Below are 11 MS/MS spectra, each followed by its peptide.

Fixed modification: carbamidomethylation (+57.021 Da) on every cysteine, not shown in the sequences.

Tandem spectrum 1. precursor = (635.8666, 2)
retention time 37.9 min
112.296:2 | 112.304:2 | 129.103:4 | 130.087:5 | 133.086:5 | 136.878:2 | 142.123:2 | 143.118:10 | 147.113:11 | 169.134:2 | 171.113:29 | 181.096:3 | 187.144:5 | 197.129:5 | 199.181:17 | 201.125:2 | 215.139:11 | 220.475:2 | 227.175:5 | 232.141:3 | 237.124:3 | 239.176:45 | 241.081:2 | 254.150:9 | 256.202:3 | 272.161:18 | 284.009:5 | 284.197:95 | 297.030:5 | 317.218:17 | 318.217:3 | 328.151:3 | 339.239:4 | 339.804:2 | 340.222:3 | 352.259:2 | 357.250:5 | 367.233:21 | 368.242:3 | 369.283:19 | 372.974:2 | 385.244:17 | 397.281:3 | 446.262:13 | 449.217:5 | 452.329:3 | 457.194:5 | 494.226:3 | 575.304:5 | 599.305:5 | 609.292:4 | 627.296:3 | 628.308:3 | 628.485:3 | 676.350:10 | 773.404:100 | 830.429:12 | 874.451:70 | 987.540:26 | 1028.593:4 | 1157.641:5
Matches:
* LGLITPTEEGLK (99%)
Elemental formula: C57H99N13O19 | Monoisotopic mass: 1269.7180 Da | Share of listed intensity explained: 71% | Order not fixed by the main ion series: G10-L11
Fragment ions: y1 = 147.113 | y3 = 317.218 | y4 = 446.262 | y5 = 575.304 | y6 = 676.350 | y7 = 773.404 | y8 = 874.451 | y9 = 987.540 | y11 = 1157.641 | b2 = 171.113 | b3 = 284.197 | b4 = 397.281 | y1-H2O = 129.103 | y1-NH3 = 130.087 | a2 = 143.118 | a3 = 256.202 | a4 = 369.283 | internal-IT-CO = 187.144 | internal-IT-H2O = 197.129 | internal-LI-CO = 199.181 | internal-IT = 215.139 | internal-LI = 227.175 | internal-PTE = 328.151 | internal-GLIT = 385.244 | internal-PTEE = 457.194 | internal-PTEEGL = 627.296

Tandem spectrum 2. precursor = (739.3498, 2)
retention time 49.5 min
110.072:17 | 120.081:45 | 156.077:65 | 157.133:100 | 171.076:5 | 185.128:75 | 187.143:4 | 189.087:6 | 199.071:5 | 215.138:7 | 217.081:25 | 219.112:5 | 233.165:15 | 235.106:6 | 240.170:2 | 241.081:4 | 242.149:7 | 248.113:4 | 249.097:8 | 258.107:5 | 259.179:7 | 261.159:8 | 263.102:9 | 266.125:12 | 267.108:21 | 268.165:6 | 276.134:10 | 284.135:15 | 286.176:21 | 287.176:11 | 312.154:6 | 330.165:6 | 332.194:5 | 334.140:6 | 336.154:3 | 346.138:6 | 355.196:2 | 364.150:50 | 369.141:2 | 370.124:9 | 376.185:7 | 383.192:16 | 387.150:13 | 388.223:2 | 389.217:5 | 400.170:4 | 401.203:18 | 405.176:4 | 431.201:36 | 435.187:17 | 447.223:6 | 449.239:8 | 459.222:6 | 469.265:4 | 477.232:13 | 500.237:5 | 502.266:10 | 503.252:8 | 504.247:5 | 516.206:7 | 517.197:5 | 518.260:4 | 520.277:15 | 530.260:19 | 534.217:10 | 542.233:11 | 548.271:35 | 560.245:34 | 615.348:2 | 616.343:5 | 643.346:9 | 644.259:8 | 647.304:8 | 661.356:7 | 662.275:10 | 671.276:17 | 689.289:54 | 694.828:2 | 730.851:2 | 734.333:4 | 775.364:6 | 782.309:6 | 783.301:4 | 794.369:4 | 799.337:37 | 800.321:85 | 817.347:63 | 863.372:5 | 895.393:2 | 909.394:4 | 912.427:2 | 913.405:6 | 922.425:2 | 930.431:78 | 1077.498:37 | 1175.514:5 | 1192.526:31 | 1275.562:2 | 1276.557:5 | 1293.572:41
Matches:
* ALTDFIQEEFQH (99%)
Elemental formula: C67H96N16O22 | Monoisotopic mass: 1476.6885 Da | Share of listed intensity explained: 85% | Order not fixed by the main ion series: A1-L2
Fragment ions: y1 = 156.077 | y2 = 284.135 | y3 = 431.201 | y4 = 560.245 | y5 = 689.289 | y6 = 817.347 | y7 = 930.431 | y8 = 1077.498 | y9 = 1192.526 | y10 = 1293.572 | b2 = 185.128 | b3 = 286.176 | b4 = 401.203 | b5 = 548.271 | b6 = 661.356 | y2-H2O = 266.125 | y2-NH3 = 267.108 | y4-H2O = 542.233 | y5-H2O = 671.276 | y6-H2O = 799.337 | y6-NH3 = 800.321 | y6-H2O^2+ = 400.170 | y7-H2O = 912.427 | y7-NH3 = 913.405 | y10-H2O = 1275.562 | y10-NH3 = 1276.557 | y11-H2O^2+ = 694.828 | b3-H2O = 268.165 | b4-H2O = 383.192 | b5-H2O = 530.260 | b6-H2O = 643.346 | a2 = 157.133 | a5 = 520.277 | internal-LT-CO = 187.143 | internal-TD-CO = 189.087 | internal-TD-H2O = 199.071 | internal-LT = 215.138 | internal-TD = 217.081 | internal-FI-CO = 233.165 | internal-DF-CO = 235.106 | internal-IQ = 242.149 | internal-QE = 258.107 | internal-FI = 261.159 | internal-DF = 263.102 | internal-FQ = 276.134 | internal-LTD-H2O = 312.154 | internal-LTD = 330.165 | internal-TDF-H2O = 346.138 | internal-TDF = 364.150 | internal-QEE-H2O = 369.141 | internal-DFI = 376.185 | internal-QEE = 387.150 | internal-FIQ = 389.217 | internal-EFQ = 405.176 | internal-LTDF = 477.232 | internal-IQEE = 500.237 | internal-DFIQ = 504.247 | internal-FIQE = 518.260 | internal-QEEF = 534.217 | imm(H) = 110.072 | imm(F) = 120.081

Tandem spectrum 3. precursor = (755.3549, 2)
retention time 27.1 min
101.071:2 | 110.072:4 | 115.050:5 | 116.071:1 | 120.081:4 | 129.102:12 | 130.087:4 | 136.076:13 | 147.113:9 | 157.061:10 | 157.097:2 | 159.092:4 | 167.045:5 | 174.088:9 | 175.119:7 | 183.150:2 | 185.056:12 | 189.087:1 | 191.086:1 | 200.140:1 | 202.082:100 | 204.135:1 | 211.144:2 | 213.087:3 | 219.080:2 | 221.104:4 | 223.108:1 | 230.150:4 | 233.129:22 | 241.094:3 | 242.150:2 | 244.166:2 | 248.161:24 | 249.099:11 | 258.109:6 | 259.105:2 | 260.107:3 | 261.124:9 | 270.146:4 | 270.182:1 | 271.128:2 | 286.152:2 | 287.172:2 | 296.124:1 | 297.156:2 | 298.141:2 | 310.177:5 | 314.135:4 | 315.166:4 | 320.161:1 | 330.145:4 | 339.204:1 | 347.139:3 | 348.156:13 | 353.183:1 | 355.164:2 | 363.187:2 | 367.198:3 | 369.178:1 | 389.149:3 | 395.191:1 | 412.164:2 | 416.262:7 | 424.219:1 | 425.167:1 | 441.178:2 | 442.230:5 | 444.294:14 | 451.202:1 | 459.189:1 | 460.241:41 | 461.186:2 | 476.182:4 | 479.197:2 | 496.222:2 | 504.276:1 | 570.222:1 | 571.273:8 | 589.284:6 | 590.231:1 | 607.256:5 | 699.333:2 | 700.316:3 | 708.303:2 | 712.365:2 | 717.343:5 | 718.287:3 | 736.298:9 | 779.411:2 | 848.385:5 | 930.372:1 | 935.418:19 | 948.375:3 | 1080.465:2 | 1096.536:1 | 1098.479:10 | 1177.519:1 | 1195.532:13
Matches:
* SNLPYSMQEPDTK (99%)
Elemental formula: C64H100N16O24S | Monoisotopic mass: 1508.6817 Da | Share of listed intensity explained: 75% | Order not fixed by the main ion series: S1-N2
Fragment ions: y1 = 147.113 | y2 = 248.161 | y3 = 363.187 | y4 = 460.241 | y5 = 589.284 | y6 = 717.343 | y7 = 848.385 | y8 = 935.418 | y9 = 1098.479 | y10 = 1195.532 | b2 = 202.082 | b3 = 315.166 | y1-H2O = 129.102 | y1-NH3 = 130.087 | y2-H2O = 230.150 | y4-H2O = 442.230 | y5-H2O = 571.273 | y6-H2O = 699.333 | y6-NH3 = 700.316 | y9-H2O = 1080.465 | y10-H2O = 1177.519 | b2-NH3 = 185.056 | b3-H2O = 297.156 | b3-NH3 = 298.141 | b4-NH3 = 395.191 | a2 = 174.088 | a3 = 287.172 | internal-LP-CO = 183.150 | internal-SM-CO = 191.086 | internal-LP = 211.144 | internal-PD = 213.087 | internal-SM = 219.080 | internal-PY-CO = 233.129 | internal-QE = 258.109 | internal-MQ = 260.107 | internal-PY = 261.124 | internal-PDT-H2O = 296.124 | internal-PDT = 314.135 | internal-PYS-H2O = 330.145 | internal-SMQ = 347.139 | internal-PYS = 348.156 | internal-QEP = 355.164 | internal-MQE = 389.149 | internal-SMQE = 476.182 | internal-PYSM = 479.197 | internal-PYSMQ = 607.256 | internal-PYSMQE = 736.298 | imm(Q) = 101.071 | imm(Y) = 136.076

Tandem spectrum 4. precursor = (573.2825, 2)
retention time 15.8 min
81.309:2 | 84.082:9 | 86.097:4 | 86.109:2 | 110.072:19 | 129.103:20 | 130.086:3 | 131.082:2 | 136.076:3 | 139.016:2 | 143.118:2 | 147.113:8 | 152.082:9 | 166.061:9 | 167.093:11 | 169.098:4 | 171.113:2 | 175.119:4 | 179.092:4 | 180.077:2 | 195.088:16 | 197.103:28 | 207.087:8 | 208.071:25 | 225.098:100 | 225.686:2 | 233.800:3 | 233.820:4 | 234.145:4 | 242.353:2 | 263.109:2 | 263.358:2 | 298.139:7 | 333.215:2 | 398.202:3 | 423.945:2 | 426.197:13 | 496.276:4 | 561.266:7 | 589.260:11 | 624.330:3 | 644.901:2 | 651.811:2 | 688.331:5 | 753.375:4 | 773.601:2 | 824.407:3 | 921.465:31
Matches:
* SHPAEQYVSK (99%)
Elemental formula: C50H76N14O17 | Monoisotopic mass: 1144.5513 Da | Share of listed intensity explained: 69% | Order not fixed by the main ion series: S1-H2
Fragment ions: y1 = 147.113 | y2 = 234.145 | y3 = 333.215 | y4 = 496.276 | y5 = 624.330 | y6 = 753.375 | y7 = 824.407 | y8 = 921.465 | b2 = 225.098 | y1-H2O = 129.103 | y1-NH3 = 130.086 | b2-H2O = 207.087 | a2 = 197.103 | internal-PA = 169.098 | internal-PAE = 298.139 | internal-PAEQ = 426.197 | internal-PAEQY = 589.260 | internal-PAEQYV = 688.331 | imm(K-NH3) = 84.082 | imm(H) = 110.072 | imm(Y) = 136.076

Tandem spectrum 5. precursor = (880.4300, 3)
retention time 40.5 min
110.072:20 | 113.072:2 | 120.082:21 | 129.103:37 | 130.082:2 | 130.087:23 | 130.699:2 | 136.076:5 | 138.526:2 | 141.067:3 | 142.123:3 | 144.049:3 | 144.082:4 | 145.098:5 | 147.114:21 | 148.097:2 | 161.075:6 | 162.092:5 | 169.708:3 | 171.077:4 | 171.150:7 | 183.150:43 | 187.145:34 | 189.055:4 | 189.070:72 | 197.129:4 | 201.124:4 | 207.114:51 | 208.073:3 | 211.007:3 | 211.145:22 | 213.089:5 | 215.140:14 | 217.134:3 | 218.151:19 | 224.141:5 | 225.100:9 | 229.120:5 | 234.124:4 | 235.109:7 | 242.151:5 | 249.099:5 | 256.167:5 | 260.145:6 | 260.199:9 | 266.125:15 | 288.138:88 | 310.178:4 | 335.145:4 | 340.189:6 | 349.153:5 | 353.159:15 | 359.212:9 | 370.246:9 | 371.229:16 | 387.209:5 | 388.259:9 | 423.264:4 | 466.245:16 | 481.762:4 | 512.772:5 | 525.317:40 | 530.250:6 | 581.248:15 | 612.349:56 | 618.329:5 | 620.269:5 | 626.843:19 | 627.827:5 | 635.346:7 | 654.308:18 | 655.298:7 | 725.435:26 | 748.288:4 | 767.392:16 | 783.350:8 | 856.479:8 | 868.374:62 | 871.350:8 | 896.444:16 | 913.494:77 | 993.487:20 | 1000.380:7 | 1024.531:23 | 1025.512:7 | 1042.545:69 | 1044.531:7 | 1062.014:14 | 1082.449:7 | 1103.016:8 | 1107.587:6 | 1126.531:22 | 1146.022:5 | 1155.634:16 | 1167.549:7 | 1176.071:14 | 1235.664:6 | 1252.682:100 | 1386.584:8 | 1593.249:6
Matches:
* [Acetyl]-WNKVAHSFNCTPIEGMLSHQLK (90%)
Elemental formula: C117H179N33O33S2 | Monoisotopic mass: 2638.2784 Da | Share of listed intensity explained: 61% | Order not fixed by the main ion series: W1-N9, C10-T11
Fragment ions: y1 = 147.114 | y2 = 260.199 | y3 = 388.259 | y4 = 525.317 | y5 = 612.349 | y6 = 725.435 | y7 = 856.479 | y8 = 913.494 | y9 = 1042.545 | y10 = 1155.634 | y11 = 1252.682 | y11^2+ = 626.843 | b9 = 1126.531 | y1-H2O = 129.103 | y1-NH3 = 130.087 | y3-H2O = 370.246 | y3-NH3 = 371.229 | y9-H2O = 1024.531 | y9-NH3 = 1025.512 | y9-H2O^2+ = 512.772 | y11-NH3 = 1235.664 | y11-NH3^2+ = 618.329 | internal-GM-CO = 161.075 | internal-PI-CO = 183.150 | internal-GM = 189.070 | internal-LS = 201.124 | internal-SF-CO = 207.114 | internal-PI = 211.145 | internal-HS = 225.100 | internal-SF = 235.109 | internal-QL = 242.151 | internal-HQ = 266.125 | internal-PIE = 340.189 | internal-SFN = 349.153 | internal-SHQ = 353.159 | internal-LSHQ = 466.245 | imm(H) = 110.072 | imm(F) = 120.082

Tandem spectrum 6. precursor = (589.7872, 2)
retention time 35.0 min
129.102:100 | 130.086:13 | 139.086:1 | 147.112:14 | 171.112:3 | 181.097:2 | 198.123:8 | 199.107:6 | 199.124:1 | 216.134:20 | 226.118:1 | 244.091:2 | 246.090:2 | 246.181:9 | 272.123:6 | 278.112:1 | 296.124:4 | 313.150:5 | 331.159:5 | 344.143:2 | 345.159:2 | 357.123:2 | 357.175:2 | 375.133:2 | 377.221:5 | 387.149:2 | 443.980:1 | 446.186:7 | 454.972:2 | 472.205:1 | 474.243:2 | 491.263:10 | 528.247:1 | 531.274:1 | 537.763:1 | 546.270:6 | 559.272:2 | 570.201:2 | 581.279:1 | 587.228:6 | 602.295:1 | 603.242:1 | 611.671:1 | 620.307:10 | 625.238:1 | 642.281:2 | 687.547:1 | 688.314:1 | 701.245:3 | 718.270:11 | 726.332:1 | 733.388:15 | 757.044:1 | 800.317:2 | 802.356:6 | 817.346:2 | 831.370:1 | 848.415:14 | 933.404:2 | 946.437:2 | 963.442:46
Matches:
* SKDDIENMVK (99%)
Elemental formula: C48H83N13O19S | Monoisotopic mass: 1177.5649 Da | Share of listed intensity explained: 84% | Order not fixed by the main ion series: none
Fragment ions: y1 = 147.112 | y2 = 246.181 | y3 = 377.221 | y4 = 491.263 | y5 = 620.307 | y6 = 733.388 | y7 = 848.415 | y8 = 963.442 | y9^2+ = 546.270 | b2 = 216.134 | b3 = 331.159 | b4 = 446.186 | b5 = 559.272 | b6 = 688.314 | b7 = 802.356 | b8 = 933.404 | y1-H2O = 129.102 | y1-NH3 = 130.086 | y5-H2O = 602.295 | y9-NH3^2+ = 537.763 | b2-H2O = 198.123 | b2-NH3 = 199.107 | b3-H2O = 313.150 | a5 = 531.274 | precursor-NH3^2+ = 581.279 | internal-EN = 244.091 | internal-NM = 246.090 | internal-DDI = 344.143 | internal-NMV = 345.159 | internal-ENM-H2O = 357.123 | internal-IEN = 357.175 | internal-ENM = 375.133 | internal-DIEN = 472.205 | b2-H2O M+1 = 199.124

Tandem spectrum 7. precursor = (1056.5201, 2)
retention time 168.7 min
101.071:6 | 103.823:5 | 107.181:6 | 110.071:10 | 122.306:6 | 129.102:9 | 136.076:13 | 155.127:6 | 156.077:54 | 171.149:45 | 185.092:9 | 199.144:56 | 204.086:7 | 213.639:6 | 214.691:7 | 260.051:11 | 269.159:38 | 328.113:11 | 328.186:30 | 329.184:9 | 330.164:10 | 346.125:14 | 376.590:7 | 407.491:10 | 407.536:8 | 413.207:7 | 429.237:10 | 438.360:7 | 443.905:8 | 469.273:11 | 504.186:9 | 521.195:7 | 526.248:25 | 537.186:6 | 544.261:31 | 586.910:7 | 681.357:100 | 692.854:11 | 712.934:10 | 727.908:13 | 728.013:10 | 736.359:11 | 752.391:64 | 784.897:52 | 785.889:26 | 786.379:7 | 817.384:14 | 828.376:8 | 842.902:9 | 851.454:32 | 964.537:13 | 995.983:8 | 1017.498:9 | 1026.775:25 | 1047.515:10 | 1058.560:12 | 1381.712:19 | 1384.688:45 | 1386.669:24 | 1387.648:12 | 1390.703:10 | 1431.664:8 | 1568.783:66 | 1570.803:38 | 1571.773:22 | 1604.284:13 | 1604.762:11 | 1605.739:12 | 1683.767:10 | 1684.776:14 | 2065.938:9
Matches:
* VVETDPSPYCIVAPDTVIH (99%)
Elemental formula: C94H146N22O31S | Monoisotopic mass: 2111.0245 Da | Share of listed intensity explained: 61% | Order not fixed by the main ion series: P8-C10, P14-D15, T16-V17
Fragment ions: y1 = 156.077 | y2 = 269.159 | y4 = 469.273 | y6 = 681.357 | y7 = 752.391 | y8 = 851.454 | y9 = 964.537 | y12 = 1384.688 | y12^2+ = 692.854 | y13^2+ = 736.359 | y14 = 1568.783 | y14^2+ = 784.897 | b2 = 199.144 | b3 = 328.186 | b4 = 429.237 | b5 = 544.261 | b13 = 1431.664 | b5-H2O = 526.248 | a2 = 171.149 | precursor-H2O^2+ = 1047.515 | internal-PS = 185.092 | internal-ETD-H2O = 328.113 | internal-VET = 330.164 | internal-ETD = 346.125 | imm(H) = 110.071 | imm(Y) = 136.076

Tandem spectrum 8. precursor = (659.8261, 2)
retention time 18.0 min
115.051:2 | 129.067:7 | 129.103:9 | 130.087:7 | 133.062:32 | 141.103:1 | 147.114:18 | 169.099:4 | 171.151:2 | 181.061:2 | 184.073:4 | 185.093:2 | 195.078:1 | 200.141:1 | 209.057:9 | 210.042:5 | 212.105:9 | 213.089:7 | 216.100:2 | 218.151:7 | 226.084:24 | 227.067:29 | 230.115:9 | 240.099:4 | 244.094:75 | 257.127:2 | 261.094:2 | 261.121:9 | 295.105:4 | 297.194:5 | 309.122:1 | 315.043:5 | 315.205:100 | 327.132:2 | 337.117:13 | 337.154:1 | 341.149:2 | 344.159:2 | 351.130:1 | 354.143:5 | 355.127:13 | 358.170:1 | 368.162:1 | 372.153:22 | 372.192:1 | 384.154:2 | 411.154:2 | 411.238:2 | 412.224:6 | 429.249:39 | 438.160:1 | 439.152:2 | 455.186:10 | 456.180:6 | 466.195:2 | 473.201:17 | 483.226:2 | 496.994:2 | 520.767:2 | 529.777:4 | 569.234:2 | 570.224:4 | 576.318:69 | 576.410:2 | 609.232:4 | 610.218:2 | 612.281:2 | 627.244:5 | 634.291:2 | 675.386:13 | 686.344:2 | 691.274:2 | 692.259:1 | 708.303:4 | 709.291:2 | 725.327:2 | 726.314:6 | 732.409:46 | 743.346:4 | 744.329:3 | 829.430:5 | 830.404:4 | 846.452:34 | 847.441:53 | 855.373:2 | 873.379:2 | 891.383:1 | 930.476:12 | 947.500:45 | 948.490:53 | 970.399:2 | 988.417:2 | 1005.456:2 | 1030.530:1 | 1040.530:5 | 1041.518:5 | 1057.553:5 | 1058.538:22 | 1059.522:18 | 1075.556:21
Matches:
* DQQTNGVFNPAK (99%)
Elemental formula: C56H87N17O20 | Monoisotopic mass: 1317.6313 Da | Share of listed intensity explained: 68% | Order not fixed by the main ion series: D1-Q2
Fragment ions: y1 = 147.114 | y2 = 218.151 | y3 = 315.205 | y4 = 429.249 | y5 = 576.318 | y6 = 675.386 | y7 = 732.409 | y8 = 846.452 | y9 = 947.500 | y10 = 1075.556 | b2 = 244.094 | b3 = 372.153 | b4 = 473.201 | y1-H2O = 129.103 | y1-NH3 = 130.087 | y2-H2O = 200.141 | y3-H2O = 297.194 | y4-H2O = 411.238 | y4-NH3 = 412.224 | y8-NH3 = 829.430 | y9-NH3 = 930.476 | y10-H2O = 1057.553 | y10-NH3 = 1058.538 | b2-H2O = 226.084 | b2-NH3 = 227.067 | b3-H2O = 354.143 | b3-NH3 = 355.127 | b4-NH3 = 456.180 | b5-H2O = 569.234 | b5-NH3 = 570.224 | b6-NH3 = 627.244 | b7-H2O = 725.327 | b7-NH3 = 726.314 | b8-NH3 = 873.379 | a2 = 216.100 | a3 = 344.159 | internal-PA-CO = 141.103 | internal-PA = 169.099 | internal-NP = 212.105 | internal-QT = 230.115 | internal-QQ = 257.127 | internal-TNGV = 372.192

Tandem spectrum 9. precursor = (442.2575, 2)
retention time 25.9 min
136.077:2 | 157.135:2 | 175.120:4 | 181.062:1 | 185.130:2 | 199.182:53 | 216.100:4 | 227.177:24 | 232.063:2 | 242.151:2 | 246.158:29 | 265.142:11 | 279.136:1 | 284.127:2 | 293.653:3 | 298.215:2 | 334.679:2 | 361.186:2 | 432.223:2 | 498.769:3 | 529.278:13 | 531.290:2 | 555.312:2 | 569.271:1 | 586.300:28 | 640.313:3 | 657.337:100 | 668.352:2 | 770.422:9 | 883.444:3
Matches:
* LLAGPADAR (99%)
Elemental formula: C38H66N12O12 | Monoisotopic mass: 882.4923 Da | Share of listed intensity explained: 93% | Order not fixed by the main ion series: none
Fragment ions: y1 = 175.120 | y2 = 246.158 | y3 = 361.186 | y4 = 432.223 | y5 = 529.278 | y5^2+ = 265.142 | y6 = 586.300 | y6^2+ = 293.653 | y7 = 657.337 | y8 = 770.422 | b2 = 227.177 | b3 = 298.215 | y6-NH3 = 569.271 | y7-NH3 = 640.313 | a2 = 199.182 | internal-LA-CO = 157.135 | internal-LA = 185.130 | internal-LAG = 242.151 | internal-PAD = 284.127

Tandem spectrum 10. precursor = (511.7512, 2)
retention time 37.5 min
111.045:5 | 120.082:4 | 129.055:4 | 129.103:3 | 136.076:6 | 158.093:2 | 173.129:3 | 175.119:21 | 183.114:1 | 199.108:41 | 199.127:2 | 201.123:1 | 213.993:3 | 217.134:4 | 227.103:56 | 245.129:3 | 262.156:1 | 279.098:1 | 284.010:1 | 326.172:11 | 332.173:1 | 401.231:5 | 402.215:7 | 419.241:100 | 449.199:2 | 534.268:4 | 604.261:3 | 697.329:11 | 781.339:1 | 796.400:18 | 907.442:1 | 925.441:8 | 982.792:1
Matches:
* PEVYDPFR (99%)
Elemental formula: C48H67N11O14 | Monoisotopic mass: 1021.4869 Da | Share of listed intensity explained: 90% | Order not fixed by the main ion series: P6-F7
Fragment ions: y1 = 175.119 | y3 = 419.241 | y4 = 534.268 | y5 = 697.329 | y6 = 796.400 | y7 = 925.441 | b2 = 227.103 | b3 = 326.172 | b5 = 604.261 | y1-NH3 = 158.093 | y3-H2O = 401.231 | y3-NH3 = 402.215 | a2 = 199.108 | internal-PF-CO = 217.134 | internal-PF = 245.129 | internal-YD = 279.098 | imm(F) = 120.082 | imm(Y) = 136.076

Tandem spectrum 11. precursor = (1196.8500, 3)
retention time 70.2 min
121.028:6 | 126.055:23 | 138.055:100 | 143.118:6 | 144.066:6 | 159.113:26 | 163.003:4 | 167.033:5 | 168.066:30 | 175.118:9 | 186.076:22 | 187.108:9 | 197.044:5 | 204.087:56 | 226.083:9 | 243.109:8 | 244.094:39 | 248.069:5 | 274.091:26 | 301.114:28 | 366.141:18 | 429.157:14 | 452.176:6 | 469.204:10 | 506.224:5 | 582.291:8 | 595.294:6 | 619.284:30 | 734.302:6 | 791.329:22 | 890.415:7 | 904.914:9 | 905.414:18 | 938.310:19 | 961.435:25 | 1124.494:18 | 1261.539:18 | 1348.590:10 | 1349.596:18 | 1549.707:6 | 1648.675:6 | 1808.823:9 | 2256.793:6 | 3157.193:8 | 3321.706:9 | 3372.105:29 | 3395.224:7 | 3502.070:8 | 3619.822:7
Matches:
* SVNEGLNQPTDDSCFDPYTVSHYAVGDEWER picked at isotope +1 (85%)
Elemental formula: C154H219N41O57S | Monoisotopic mass: 3586.5219 Da | Share of listed intensity explained: 32% | Order not fixed by the main ion series: S1-V2, N3-D16, P17-V20, S21-H22, A24-V25, E28-E30
Fragment ions: y1 = 175.118 | y4 = 619.284 | y5 = 734.302 | y6 = 791.329 | y8 = 961.435 | y9 = 1124.494 | y11 = 1348.590 | y15 = 1808.823 | y15^2+ = 904.914 | b2 = 187.108 | b5-H2O = 469.204 | b6-H2O = 582.291 | a2 = 159.113 | internal-NEG = 301.114 | y15^2+ M+1 = 905.414 | y11 M+1 = 1349.596

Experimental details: Organism(s): Homo sapiens. Ion dissociation was performed by HCD.